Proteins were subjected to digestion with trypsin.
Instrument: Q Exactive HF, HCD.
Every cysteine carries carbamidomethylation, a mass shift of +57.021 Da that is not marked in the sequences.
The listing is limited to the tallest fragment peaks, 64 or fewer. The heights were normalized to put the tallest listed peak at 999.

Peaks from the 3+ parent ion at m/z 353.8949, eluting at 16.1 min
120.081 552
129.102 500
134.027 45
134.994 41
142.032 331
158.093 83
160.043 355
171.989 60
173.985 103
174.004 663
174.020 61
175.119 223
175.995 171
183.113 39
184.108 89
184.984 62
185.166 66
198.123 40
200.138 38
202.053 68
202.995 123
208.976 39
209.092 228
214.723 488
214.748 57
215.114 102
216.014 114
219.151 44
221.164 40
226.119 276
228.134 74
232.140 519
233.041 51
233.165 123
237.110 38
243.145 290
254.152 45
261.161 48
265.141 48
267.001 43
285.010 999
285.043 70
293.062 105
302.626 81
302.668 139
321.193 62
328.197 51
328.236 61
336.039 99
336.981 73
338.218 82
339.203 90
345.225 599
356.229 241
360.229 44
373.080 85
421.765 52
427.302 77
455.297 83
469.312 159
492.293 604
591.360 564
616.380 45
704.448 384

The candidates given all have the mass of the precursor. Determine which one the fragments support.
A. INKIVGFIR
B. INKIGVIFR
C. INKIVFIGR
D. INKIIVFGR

Which one? C, INKIVFIGR. How many b and y ions match? 7 for A, 6 for B, 9 for C and 7 for D.

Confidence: 99%
Fragment assignments:
immonium F	120.08
y_1-NH3	158.09
y_1	175.12
a_2	200.14
y_2-NH3	215.11
b_2	228.13
y_2	232.14
y_3-NH3	328.20
a_3	328.24
b_3-H2O	338.22
b_3-NH3	339.20
y_3	345.23
b_3	356.23
int(IVF)	360.23
int(NKIV)	455.30
b_4	469.31
y_4	492.29
y_5	591.36
y_6	704.45